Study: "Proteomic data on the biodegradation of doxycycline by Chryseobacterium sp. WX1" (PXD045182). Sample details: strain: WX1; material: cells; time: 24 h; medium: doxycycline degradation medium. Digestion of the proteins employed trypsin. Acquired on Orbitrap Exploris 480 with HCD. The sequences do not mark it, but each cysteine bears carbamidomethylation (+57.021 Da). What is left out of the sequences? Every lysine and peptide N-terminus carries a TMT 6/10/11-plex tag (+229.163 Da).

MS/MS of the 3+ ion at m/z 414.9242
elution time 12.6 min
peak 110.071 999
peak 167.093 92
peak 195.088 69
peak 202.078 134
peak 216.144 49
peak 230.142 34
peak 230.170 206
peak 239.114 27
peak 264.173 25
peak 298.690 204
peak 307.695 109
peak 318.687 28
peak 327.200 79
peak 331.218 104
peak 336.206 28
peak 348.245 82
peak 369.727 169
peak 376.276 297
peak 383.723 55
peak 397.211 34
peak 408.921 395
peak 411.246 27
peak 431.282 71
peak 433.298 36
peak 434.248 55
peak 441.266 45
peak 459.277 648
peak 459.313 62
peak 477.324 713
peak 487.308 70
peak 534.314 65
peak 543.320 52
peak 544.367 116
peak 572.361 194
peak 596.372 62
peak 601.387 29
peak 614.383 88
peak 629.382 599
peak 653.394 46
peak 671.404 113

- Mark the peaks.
  imm H (110.071), y2 (477.324), b2 (459.277), b4 (629.382), precursor-H2O 3+ (408.921), y1 (376.276), cleaved tag (230.170), y3-H2O 2+ (298.690), b3 (572.361), a3 (544.367), y4 (671.404), y3 2+ (307.695), b1 (331.218), int(GH-CO) (167.093), y3 (614.383), y4-H2O 2+ (327.200), a2 (431.282), int(GH) (195.088), y2-H2O (459.313), y3-H2O (596.372), b5 2+ (383.723), b6 2+ (434.248), y4-H2O (653.394), b2-H2O (441.266), a4 (601.387), y4 2+ (336.206), int(HT) (239.114)

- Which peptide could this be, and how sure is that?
    TQIGHTK | confident, 99%

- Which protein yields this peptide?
  Erythronolide synthase (AOB46_02805, A0A0N0IYA3, Chryseobacterium indologenes), residues 1003 to 1009; it is shared, with other genes numbering 2.

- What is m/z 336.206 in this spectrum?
  The identity of the m/z 336.206 peak is y4 2+: the last 4 residues (GHTK), charge 2+.